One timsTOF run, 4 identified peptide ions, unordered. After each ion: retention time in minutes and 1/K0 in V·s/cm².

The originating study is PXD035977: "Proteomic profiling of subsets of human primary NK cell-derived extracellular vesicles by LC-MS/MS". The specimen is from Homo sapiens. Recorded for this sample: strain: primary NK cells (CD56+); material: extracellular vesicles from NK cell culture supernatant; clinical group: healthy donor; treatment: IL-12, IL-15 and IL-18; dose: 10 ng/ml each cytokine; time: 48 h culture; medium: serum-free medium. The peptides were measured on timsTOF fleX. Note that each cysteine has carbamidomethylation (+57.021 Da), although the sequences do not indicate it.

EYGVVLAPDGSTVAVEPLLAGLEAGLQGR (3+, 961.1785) RT 61.2 min; 1/K0 = 1.172
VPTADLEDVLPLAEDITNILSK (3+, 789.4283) RT 65.2 min; 1/K0 = 1.056
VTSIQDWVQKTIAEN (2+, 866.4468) RT 42.8 min; 1/K0 = 1.068
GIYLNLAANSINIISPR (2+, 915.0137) RT 50.5 min; 1/K0 = 1.143